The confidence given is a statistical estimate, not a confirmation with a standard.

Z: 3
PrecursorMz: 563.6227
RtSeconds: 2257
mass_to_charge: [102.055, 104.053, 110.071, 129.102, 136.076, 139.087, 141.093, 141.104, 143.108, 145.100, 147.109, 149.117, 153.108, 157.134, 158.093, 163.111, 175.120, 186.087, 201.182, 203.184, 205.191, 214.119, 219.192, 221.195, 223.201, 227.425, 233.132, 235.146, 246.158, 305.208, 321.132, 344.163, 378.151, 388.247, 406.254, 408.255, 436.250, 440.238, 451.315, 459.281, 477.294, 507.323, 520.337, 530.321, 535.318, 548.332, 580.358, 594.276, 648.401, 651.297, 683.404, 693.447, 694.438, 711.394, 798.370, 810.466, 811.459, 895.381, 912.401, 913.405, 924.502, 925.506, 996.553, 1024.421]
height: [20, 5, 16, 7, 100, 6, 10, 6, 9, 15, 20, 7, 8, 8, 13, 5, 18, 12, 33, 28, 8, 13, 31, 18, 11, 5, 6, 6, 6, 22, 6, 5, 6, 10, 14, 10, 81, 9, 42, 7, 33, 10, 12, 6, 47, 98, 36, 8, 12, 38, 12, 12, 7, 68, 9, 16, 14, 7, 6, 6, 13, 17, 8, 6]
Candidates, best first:
1) (itraq8)-MVLENFGGD(-h2o)GHAR (0.85)
Mods: an iTRAQ 8-plex tag on the N-terminus and dehydration on D9
Molecular formula: C66[13C]7H113N22[15N]O21S
Error: +3.3 ppm
Measured neutral mass: 1687.846 Da
Fragment assignments:
102.06: imm E
104.05: imm M
110.07: imm H
158.09: y1-NH3
175.12: y1
246.16: y2
408.26: a1
436.25: b1
440.24: y4
507.32: a2
535.32: b2
594.28: y6
648.40: b3
651.30: y7
798.37: y8
895.38: y9-NH3
912.40: y9
913.41: y9 M+1
1024.42: y10-NH3

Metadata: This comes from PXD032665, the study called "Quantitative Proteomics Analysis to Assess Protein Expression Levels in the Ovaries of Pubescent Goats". Organism: Capra hircus. Recorded for this sample: strain: Anhui white goat; material: ovary; itraq mix: prepubertal and pubertal ovaries. Protease: trypsin. Data acquired on Q Exactive HF.